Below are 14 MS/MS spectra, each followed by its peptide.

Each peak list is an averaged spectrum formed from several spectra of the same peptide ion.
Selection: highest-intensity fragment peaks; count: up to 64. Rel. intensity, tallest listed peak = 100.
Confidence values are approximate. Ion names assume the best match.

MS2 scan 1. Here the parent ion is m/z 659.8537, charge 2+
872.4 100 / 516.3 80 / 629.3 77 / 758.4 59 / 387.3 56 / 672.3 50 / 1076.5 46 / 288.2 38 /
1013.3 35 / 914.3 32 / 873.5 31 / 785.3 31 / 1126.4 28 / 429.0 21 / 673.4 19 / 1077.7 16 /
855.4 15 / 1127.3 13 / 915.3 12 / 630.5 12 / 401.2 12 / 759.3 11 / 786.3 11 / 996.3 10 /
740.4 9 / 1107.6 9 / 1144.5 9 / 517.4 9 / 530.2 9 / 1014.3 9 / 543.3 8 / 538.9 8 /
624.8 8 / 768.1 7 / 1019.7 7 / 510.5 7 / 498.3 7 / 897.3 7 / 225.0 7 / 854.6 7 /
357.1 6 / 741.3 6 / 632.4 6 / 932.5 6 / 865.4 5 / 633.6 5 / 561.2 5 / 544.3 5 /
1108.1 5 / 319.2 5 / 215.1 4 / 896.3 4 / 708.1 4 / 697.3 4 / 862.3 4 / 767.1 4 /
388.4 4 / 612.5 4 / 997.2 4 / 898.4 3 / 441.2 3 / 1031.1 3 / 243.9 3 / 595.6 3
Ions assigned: 215.1 [a2] | 225.0 [b2-H2O] | 288.2 [y2] | 387.3 [y3] | 388.4 [y3 iso1] | 498.3 [y4-H2O] | 516.3 [y4] | 517.4 [y4 iso1] | 538.9 [y9++] | 543.3 [b5-H2O] | 561.2 [b5] | 629.3 [y5] | 672.3 [b6-H2O] | 673.4 [b6-H2O iso1] | 740.4 [y6-H2O] | 758.4 [y6] | 759.3 [y6 iso1] | 785.3 [b7-H2O] | 855.4 [y7-NH3] | 872.4 [y7] | 873.5 [y7 iso1] | 914.3 [b8-H2O] | 915.3 [b8-H2O iso1] | 932.5 [b8] | 1076.5 [y9] | 1077.7 [y9 iso1] | 1144.5 [b10]
Potential peptides:
1) ELGFNELEVLR - 0.99
Theoretical neutral mass: 1317.6929 Da; Explained intensity: 72%; From protein: Putative leucine--tRNA ligase, cytoplasmic (lrs1, Q10490); Residues whose order the peaks leave open: E1-L2, G3-F4

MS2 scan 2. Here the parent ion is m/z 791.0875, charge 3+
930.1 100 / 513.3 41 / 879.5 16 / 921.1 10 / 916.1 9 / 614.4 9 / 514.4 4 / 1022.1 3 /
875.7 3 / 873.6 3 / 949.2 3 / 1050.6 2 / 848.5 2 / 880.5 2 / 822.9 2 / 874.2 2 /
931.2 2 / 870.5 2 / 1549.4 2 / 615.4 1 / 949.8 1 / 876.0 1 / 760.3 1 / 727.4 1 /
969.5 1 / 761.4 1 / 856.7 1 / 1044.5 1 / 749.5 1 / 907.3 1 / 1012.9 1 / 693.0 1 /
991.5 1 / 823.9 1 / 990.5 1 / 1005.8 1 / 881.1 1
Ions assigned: 513.3 [y5] | 514.4 [y5 iso1] | 614.4 [y6] | 615.4 [y6 iso1] | 822.9 [b15++] | 879.5 [b16++] | 921.1 [b17-H2O++] | 930.1 [b17++] | 1022.1 [b19++] | 1050.6 [b20++]
Potential peptides:
1) HEGYPLVGILFTGLM(ox)LTPSGPR - 0.90
Theoretical neutral mass: 2370.2406 Da; Explained intensity: 79%; From protein: Bifunctional purine biosynthetic protein ADE1 (ade1, P20772); Residues whose order the peaks leave open: H1-M15, P18-S19, P21-R22

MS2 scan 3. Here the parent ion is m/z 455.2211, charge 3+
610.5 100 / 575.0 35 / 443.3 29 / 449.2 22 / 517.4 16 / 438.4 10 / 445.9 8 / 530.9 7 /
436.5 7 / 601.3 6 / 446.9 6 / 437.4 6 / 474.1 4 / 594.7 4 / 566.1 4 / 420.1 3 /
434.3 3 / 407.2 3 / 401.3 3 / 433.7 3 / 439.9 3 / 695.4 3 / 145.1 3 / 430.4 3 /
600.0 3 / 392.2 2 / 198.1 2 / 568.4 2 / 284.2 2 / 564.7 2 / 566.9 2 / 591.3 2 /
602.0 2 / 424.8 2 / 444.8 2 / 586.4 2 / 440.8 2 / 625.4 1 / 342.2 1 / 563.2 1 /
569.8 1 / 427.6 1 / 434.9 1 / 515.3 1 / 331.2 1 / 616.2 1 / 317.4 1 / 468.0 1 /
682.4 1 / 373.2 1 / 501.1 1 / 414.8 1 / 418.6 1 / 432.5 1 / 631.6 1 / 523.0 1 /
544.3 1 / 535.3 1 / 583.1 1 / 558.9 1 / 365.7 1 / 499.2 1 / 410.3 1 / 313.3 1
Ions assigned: 145.1 [b2] | 198.1 [b3-H2O] | 284.2 [y5++] | 392.2 [y7++] | 430.4 [y4] | 449.2 [precursor-H2O+++] | 517.4 [y9++] | 575.0 [y10++] | 610.5 [y11++]
Potential peptides:
1) GSADSYTDHIGLK - 0.99
Theoretical neutral mass: 1362.6416 Da; Explained intensity: 53%; From protein: Uncharacterized protein C18.17c (SPCC18.17c, O74867); Residues whose order the peaks leave open: G1-S2, S5-Y6, T7-D8, I10-K13

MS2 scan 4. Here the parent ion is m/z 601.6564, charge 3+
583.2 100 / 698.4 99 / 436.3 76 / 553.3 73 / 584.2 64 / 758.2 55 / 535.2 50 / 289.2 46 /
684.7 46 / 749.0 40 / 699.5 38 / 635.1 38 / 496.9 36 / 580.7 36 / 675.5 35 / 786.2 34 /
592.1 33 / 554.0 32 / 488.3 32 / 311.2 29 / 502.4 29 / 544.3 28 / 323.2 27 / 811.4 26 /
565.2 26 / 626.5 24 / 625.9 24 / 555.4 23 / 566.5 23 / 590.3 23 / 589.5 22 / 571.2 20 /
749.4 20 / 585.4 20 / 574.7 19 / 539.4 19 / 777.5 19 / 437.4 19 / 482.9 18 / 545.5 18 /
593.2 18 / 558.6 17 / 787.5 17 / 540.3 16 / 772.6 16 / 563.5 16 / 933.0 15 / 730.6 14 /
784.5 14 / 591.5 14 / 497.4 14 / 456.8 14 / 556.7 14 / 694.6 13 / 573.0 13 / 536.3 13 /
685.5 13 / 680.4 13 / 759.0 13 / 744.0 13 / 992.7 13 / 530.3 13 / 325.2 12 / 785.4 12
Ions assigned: 289.2 [y3] | 436.3 [y4] | 437.4 [y4 iso1] | 496.9 [b11++] | 535.2 [y5] | 536.3 [y5 iso1] | 553.3 [b12++] | 625.9 [b13-H2O++] | 635.1 [b13++] | 680.4 [y6-H2O] | 684.7 [b14++] | 698.4 [y6] | 699.5 [y6 iso1] | 758.2 [b15++] | 811.4 [y7]
Potential peptides:
1) AGHAASVVEGILYVFGGR - 0.90
Theoretical neutral mass: 1801.9475 Da; Explained intensity: 37%; From protein: Tip elongation aberrant protein 1 (tea1, P87061); Residues whose order the peaks leave open: A1-I11, G16-R18

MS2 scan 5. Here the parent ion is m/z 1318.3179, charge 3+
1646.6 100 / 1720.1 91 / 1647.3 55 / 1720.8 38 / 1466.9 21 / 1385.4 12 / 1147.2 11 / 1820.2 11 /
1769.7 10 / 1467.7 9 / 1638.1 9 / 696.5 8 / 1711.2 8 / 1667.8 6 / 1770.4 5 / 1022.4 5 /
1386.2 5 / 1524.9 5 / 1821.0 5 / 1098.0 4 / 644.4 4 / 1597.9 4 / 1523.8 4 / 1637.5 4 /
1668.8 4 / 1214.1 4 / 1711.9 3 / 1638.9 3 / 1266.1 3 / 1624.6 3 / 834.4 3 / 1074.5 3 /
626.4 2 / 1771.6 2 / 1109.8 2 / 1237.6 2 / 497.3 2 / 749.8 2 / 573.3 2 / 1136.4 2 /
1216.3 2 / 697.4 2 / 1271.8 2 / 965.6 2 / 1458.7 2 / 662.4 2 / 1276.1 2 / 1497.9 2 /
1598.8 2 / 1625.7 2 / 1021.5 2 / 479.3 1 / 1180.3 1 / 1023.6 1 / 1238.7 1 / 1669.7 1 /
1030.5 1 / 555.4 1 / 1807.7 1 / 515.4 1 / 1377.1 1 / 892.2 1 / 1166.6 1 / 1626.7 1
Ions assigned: 497.3 [b6-H2O] | 644.4 [b7-H2O] | 696.5 [y6] | 697.4 [y6 iso1] | 834.4 [y16++] | 1022.4 [y10] | 1023.6 [y10 iso1] | 1074.5 [y20++] | 1098.0 [y30+++] | 1109.8 [y21++] | 1136.4 [y11] | 1147.2 [y31+++] | 1237.6 [y12] | 1238.7 [y12 iso1] | 1385.4 [y26++] | 1466.9 [y27++] | 1597.9 [y29++] | 1638.1 [y30-NH3++] | 1646.6 [y30++] | 1667.8 [y16] | 1720.1 [y31++] | 1769.7 [y32++] | 1820.2 [y33++]
Potential peptides:
1) GASVTVFPFDYPIQNVASNYDGIFLTNGPGDPTHLTK - 0.99
Theoretical neutral mass: 3951.9319 Da; Explained intensity: 61%; From protein: Carbamoyl phosphate synthase arginine-specific small chain (arg5, O60060); Residues whose order the peaks leave open: G1-V4, F9-D10, P12-V16, S18-D21, G22-L25, G28-D31, P32-K37

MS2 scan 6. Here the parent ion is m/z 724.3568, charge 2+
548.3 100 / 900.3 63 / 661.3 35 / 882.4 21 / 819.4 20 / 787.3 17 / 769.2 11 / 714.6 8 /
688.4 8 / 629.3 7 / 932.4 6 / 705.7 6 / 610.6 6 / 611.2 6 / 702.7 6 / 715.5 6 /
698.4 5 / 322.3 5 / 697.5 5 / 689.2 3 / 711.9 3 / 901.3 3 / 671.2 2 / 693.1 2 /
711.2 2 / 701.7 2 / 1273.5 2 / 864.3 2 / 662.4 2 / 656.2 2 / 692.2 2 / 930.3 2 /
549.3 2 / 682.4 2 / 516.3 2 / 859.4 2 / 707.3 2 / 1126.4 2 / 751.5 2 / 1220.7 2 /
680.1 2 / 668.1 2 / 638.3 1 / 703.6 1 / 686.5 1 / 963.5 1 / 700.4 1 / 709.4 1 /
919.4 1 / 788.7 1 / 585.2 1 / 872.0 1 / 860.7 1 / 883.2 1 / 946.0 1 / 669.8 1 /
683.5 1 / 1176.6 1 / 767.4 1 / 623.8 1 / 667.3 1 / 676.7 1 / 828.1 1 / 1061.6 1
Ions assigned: 322.3 [y2] | 548.3 [y4] | 549.3 [y4 iso1] | 611.2 [b6-H2O] | 629.3 [b6] | 661.3 [y5] | 662.4 [y5 iso1] | 688.4 [a7] | 698.4 [b7-H2O] | 769.2 [b8-H2O] | 787.3 [b8] | 819.4 [y7] | 882.4 [b9-H2O] | 900.3 [b9] | 901.3 [b9 iso1] | 932.4 [y8] | 1273.5 [b12]
Potential peptides:
1) GDVDELSALPEFR - 0.99
Theoretical neutral mass: 1446.6991 Da; Explained intensity: 75%; From protein: tRNA threonylcarbamoyladenosine dehydratase (tcd1, O13861); Residues whose order the peaks leave open: G1-E5, S7-A8, P10-E11

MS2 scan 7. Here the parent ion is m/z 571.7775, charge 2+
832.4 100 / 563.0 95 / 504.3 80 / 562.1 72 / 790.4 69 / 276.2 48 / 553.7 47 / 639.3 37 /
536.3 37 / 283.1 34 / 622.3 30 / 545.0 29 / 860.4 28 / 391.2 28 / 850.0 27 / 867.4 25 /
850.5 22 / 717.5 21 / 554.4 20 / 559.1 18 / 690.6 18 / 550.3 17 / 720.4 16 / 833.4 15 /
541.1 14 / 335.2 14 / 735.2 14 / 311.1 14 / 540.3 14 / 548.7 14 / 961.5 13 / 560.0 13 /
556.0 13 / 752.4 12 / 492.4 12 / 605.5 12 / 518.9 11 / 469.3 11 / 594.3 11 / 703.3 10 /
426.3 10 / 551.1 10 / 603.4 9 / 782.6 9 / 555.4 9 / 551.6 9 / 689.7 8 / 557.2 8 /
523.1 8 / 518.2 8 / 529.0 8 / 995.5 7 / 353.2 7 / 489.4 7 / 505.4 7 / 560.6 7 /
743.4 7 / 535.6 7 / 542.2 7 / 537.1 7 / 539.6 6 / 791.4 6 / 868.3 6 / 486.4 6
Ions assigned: 276.2 [y2] | 283.1 [a2] | 311.1 [b2] | 391.2 [y3] | 426.3 [b3] | 486.4 [y4-H2O] | 489.4 [y8-H2O++] | 504.3 [y4] | 505.4 [y4 iso1] | 540.3 [b4] | 563.0 [precursor-H2O++] | 603.4 [y5] | 622.3 [b5-NH3] | 639.3 [b5] | 717.5 [y6] | 752.4 [b6] | 832.4 [y7] | 833.4 [y7 iso1] | 867.4 [b7] | 868.3 [b7 iso1] | 995.5 [y8]
Potential peptides:
1) FYDNVLDTR - 0.99
Theoretical neutral mass: 1141.5404 Da; Explained intensity: 46%; From protein: Protein bfr2 (bfr2, Q9US05); Residues whose order the peaks leave open: T8-R9

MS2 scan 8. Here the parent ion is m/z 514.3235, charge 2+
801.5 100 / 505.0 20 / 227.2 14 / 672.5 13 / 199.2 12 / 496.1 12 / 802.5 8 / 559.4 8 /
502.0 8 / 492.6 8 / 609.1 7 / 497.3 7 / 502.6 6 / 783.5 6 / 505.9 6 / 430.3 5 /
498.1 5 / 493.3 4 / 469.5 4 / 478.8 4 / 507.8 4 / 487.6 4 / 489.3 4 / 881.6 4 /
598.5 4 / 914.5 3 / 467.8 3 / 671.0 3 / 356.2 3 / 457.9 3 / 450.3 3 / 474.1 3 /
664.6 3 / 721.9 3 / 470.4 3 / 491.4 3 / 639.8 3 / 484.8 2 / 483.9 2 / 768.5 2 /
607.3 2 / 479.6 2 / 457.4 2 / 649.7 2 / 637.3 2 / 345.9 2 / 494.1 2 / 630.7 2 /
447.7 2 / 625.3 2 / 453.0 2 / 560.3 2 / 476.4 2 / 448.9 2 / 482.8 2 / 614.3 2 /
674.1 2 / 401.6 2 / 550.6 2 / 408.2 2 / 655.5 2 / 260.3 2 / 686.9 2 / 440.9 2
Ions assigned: 199.2 [a2] | 227.2 [b2] | 260.3 [y2] | 356.2 [b3] | 430.3 [y4] | 469.5 [b4] | 559.4 [y5] | 560.3 [y5 iso1] | 598.5 [b5] | 672.5 [y6] | 768.5 [b7] | 783.5 [y7-H2O] | 801.5 [y7] | 802.5 [y7 iso1] | 881.6 [b8]
Potential peptides:
1) IIELEGILK - 0.99
Theoretical neutral mass: 1026.6325 Da; Explained intensity: 51%; From protein: Kinesin-like protein 2 (klp2, Q9US03); Residues whose order the peaks leave open: G6-I7

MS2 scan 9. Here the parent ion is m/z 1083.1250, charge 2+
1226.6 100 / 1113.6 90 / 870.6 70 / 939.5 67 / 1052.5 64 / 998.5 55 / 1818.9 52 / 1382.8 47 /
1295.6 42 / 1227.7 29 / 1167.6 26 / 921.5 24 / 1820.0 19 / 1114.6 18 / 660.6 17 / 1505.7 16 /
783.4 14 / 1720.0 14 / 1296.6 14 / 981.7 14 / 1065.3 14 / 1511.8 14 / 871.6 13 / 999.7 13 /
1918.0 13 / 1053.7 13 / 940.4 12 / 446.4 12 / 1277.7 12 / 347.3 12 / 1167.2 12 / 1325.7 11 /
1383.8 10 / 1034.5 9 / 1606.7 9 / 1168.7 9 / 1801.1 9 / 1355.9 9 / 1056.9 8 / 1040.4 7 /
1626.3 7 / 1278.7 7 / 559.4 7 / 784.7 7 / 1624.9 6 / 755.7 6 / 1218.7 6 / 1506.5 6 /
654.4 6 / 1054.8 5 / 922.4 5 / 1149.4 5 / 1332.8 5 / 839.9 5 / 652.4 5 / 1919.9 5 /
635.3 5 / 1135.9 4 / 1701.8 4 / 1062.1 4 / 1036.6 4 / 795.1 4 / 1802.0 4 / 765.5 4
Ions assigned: 347.3 [y3] | 446.4 [y4] | 559.4 [y5] | 654.4 [b6] | 765.5 [b7-H2O] | 783.4 [b7] | 870.6 [y8] | 871.6 [y8 iso1] | 921.5 [b9-H2O] | 939.5 [b9] | 940.4 [b9 iso1] | 998.5 [y9] | 1034.5 [b10-H2O] | 1052.5 [b10] | 1053.7 [b10 iso1] | 1113.6 [y10] | 1114.6 [y10 iso1] | 1167.6 [b11] | 1168.7 [b11 iso1] | 1226.6 [y11] | 1227.7 [y11 iso1] | 1277.7 [b12-H2O] | 1295.6 [b12] | 1296.6 [b12 iso1] | 1325.7 [y12] | 1382.8 [y13] | 1383.8 [y13 iso1] | 1505.7 [b14] | 1506.5 [b14 iso1] | 1511.8 [y14] | 1606.7 [b15] | 1624.9 [y15] | 1701.8 [b16-H2O] | 1720.0 [y16-H2O or b16] | 1801.1 [b17-H2O] | 1818.9 [b17] | 1820.0 [b17 iso1] | 1918.0 [b18]
Potential peptides:
1) GIEQLLEGVLDQPITLVVTK - 0.99
Theoretical neutral mass: 2164.2355 Da; Explained intensity: 84%; From protein: Aconitase-ribosomal protein bL21m fusion protein (aco2, Q9P7D4); Residues whose order the peaks leave open: G1-L5, P13-I14, T19-K20

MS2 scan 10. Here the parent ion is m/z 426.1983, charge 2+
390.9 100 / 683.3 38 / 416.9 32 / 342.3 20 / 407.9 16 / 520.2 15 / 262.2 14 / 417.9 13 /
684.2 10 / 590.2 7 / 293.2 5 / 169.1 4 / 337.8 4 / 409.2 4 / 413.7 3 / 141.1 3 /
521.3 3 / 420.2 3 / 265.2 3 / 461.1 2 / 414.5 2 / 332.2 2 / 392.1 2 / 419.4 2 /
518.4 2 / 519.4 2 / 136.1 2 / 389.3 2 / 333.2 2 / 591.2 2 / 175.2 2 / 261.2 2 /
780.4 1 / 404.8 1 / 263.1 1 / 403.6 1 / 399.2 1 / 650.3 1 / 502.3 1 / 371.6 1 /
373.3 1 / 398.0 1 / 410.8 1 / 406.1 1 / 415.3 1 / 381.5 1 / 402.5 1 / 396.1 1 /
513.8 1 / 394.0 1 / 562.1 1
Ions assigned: 136.1 [imm. Y] | 141.1 [a2] | 169.1 [b2] | 262.2 [y2] | 332.2 [b3] | 342.3 [y5++] | 390.9 [y6++] | 416.9 [precursor-H2O++] | 461.1 [b4] | 520.2 [y4] | 521.3 [y4 iso1] | 590.2 [b5] | 591.2 [b5 iso1] | 683.3 [y5] | 684.2 [y5 iso1]
Potential peptides:
1) APYEESR - 0.99
Theoretical neutral mass: 850.3821 Da; Explained intensity: 74%; From protein: Epsin-1 (ent1, O74423); Residues whose order the peaks leave open: S6-R7

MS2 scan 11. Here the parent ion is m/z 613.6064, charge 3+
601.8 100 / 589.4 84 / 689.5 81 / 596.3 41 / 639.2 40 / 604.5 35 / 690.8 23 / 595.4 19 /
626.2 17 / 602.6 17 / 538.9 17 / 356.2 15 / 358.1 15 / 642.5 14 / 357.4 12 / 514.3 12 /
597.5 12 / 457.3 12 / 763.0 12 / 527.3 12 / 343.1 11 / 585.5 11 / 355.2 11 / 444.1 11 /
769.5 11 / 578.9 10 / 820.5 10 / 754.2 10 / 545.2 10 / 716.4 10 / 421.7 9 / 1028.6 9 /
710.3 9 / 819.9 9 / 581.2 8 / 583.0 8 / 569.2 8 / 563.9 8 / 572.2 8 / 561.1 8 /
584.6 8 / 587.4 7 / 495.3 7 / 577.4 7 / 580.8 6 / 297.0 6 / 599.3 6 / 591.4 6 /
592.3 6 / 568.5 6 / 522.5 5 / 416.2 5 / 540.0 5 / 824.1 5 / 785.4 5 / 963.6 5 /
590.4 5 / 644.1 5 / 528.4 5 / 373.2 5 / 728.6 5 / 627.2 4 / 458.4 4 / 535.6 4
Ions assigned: 355.2 [y3-NH3] | 421.7 [y7++] | 444.1 [b4-H2O] | 495.3 [y8++] | 538.9 [y9++] | 545.2 [b5-H2O] | 589.4 [y10++] | 596.3 [b11++] | 639.2 [y11++] | 689.5 [y12++] | 763.0 [y13++] | 819.9 [y14++]
Potential peptides:
1) EANFTVTSM(ox)HGEM(ox)PQK - 0.99
Theoretical neutral mass: 1837.7975 Da; Explained intensity: 36%; From protein: ATP-dependent RNA helicase fal1 (tif412, Q10055); Residues whose order the peaks leave open: E1-A2, H10-G11, E12-K16

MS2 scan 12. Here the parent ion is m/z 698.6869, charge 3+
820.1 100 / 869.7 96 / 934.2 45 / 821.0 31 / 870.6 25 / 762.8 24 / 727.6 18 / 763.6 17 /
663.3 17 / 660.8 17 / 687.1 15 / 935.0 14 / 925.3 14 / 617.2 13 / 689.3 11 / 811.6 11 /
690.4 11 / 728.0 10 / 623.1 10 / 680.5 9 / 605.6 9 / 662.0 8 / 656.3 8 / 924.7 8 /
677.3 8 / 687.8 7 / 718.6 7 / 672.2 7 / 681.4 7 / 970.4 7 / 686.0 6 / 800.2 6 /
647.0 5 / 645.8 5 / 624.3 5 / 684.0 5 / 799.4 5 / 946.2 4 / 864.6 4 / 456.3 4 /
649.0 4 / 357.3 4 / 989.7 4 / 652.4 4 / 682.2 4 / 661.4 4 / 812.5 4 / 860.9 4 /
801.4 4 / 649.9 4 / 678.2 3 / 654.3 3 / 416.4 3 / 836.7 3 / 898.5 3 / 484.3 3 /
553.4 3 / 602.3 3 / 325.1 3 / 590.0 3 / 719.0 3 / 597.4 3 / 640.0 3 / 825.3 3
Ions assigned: 357.3 [b4] | 456.3 [b5] | 602.3 [y5] | 605.6 [y10++] | 660.8 [y17+++] | 663.3 [y11++] | 680.5 [b13-H2O++] | 689.3 [b13++] | 727.6 [y12++] | 762.8 [y13++] | 820.1 [y14++] | 869.7 [y15++] | 934.2 [y16++]
Potential peptides:
1) GGLEVNAEDLEHLDADKLR - 0.99
Theoretical neutral mass: 2093.0389 Da; Explained intensity: 50%; From protein: Eukaryotic translation initiation factor 3 subunit A (tif32, O74760); Residues whose order the peaks leave open: L10-L13, A15-R19

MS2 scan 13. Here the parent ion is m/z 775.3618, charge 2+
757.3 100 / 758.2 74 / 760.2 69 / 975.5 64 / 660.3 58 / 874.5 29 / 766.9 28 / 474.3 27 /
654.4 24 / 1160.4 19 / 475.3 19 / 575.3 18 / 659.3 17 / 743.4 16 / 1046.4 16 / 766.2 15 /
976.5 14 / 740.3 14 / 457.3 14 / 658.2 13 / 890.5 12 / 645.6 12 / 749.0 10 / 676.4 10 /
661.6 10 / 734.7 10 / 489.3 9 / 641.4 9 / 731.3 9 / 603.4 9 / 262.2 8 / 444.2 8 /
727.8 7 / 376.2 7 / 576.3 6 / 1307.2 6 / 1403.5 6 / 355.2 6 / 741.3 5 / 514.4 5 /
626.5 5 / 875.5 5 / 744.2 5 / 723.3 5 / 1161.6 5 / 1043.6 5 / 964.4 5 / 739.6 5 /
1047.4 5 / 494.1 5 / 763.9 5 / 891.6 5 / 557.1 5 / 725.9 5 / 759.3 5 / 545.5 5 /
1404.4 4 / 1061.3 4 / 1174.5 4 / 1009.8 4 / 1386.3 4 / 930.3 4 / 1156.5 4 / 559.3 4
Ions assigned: 262.2 [y2] | 376.2 [y3] | 489.3 [y4] | 557.1 [b5-H2O] | 575.3 [b5] | 576.3 [b5 iso1] | 603.4 [y5] | 645.6 [y12-H2O++] | 654.4 [y12++] | 658.2 [b6-H2O] | 659.3 [b6-NH3] | 660.3 [y6] | 676.4 [b6] | 757.3 [b7-H2O] | 766.2 [precursor-H2O++] | 874.5 [y8] | 875.5 [y8 iso1] | 890.5 [b8] | 891.6 [b8 iso1] | 930.3 [b9-NH3] | 975.5 [y9] | 976.5 [y9 iso1] | 1043.6 [b10-H2O] | 1046.4 [y10] | 1047.4 [y10 iso1] | 1061.3 [b10] | 1156.5 [b11-H2O] | 1160.4 [y11] | 1161.6 [y11 iso1] | 1174.5 [b11] | 1403.5 [b13] | 1404.4 [b13 iso1]
Potential peptides:
1) IEM(ox)NATVDGNLNDK - 0.98
Theoretical neutral mass: 1548.7090 Da; Explained intensity: 56%; From protein: U3 small nucleolar RNA-associated protein 4 (utp4, O60161); Residues whose order the peaks leave open: I1-E2, V7-D8

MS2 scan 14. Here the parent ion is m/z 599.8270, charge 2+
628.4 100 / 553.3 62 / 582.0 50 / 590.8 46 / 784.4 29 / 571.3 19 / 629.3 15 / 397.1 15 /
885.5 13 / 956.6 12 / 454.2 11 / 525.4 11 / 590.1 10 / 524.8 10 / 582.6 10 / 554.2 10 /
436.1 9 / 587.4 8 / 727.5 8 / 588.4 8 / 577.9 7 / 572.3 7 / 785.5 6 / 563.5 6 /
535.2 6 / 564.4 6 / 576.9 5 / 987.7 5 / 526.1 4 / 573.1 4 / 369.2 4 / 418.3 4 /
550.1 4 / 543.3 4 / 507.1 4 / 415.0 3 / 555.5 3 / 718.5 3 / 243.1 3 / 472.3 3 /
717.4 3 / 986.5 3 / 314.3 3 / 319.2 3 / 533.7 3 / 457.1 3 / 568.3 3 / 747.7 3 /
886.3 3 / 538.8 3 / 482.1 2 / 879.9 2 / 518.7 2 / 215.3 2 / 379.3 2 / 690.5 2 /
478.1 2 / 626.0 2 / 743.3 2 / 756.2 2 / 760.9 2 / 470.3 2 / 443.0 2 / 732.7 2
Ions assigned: 243.1 [b2] | 314.3 [b3] | 319.2 [y2] | 397.1 [b4-H2O] | 418.3 [y3] | 454.2 [b5-H2O] | 472.3 [b5] | 543.3 [a6] | 553.3 [b6-H2O] | 554.2 [b6-H2O iso1] | 571.3 [b6] | 572.3 [b6 iso1] | 590.8 [precursor-H2O++] | 628.4 [y5] | 629.3 [y5 iso1] | 727.5 [y6] | 784.4 [y7] | 785.5 [y7 iso1] | 885.5 [y8] | 956.6 [y9]
Potential peptides:
1) ELATGVPIVYH - 0.99
Theoretical neutral mass: 1197.6394 Da; Explained intensity: 62%; From protein: Phosphoglycerate mutase (gpm1, P36623); Residues whose order the peaks leave open: E1-L2, P7-I8, Y10-H11

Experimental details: Sample species: Schizosaccharomyces pombe. Fragmentation used: CID. MS2 resolution: low (0.5 m/z tolerance).